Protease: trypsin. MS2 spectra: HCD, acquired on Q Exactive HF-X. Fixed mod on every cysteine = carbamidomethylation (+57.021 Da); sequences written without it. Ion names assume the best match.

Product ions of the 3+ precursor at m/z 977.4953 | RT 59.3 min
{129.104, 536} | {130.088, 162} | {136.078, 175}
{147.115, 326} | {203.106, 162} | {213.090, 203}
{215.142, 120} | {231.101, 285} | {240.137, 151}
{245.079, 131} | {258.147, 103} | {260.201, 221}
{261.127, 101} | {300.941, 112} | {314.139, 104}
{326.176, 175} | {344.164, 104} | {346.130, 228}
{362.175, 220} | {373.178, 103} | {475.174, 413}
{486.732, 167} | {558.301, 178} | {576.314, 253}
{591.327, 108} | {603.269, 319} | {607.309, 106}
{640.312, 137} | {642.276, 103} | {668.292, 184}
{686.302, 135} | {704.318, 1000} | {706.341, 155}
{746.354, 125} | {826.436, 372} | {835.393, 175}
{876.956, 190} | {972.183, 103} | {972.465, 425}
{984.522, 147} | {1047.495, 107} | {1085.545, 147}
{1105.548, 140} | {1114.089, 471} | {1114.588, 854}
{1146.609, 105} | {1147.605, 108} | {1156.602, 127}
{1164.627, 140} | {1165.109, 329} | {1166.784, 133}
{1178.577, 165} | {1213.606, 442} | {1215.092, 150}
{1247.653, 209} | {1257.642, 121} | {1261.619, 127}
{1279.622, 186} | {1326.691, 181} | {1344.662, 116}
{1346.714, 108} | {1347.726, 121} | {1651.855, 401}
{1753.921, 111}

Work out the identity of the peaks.
y1 147.115; y2 260.201; y5 591.327; y7 835.393; y8 972.465; y8++ 486.732; y9 1085.545; y11 1213.606; y11++ 607.309; y12 1326.691; y15 1651.855; y15++ 826.436; y16++ 876.956; y20++ 1114.089; b2 231.101; b3 346.130; b4 475.174; b5 603.269; b6 704.318; b10 1178.577; b11 1279.622; b11++ 640.312; b13++ 746.354; y1-H2O 129.104; y1-NH3 130.088; b2-H2O 213.090; b6-H2O 686.302; b11-H2O 1261.619; a2 203.106; int. TI 215.142; int. EK-H2O 240.137; int. ED 245.079; int. EK 258.147; int. PY 261.127; int. TPD 314.139; int. PDI 326.176; int. TPY-H2O 344.164; int. TPY 362.175; int. DEK 373.178; int. PYTIT 576.314; immonium Y 136.078; y20++ isotope 1114.588

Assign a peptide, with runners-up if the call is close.
TEDEKTPYTITPDILGALHEDEAMLK
Confidence: confident

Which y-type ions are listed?
y1, y2, y5, y7, y8, y9, y11, y12, y15, y16 and y20.

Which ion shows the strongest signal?
You are looking at b6 at m/z 704.318, which corresponds to the first 6 residues (TEDEKT), charge 1+.

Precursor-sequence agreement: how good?
Using the theoretical m/z of 977.4828, one obtains an error of +12.8 ppm.

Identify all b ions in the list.
b2, b3, b4, b5, b6, b10, b11 and b13.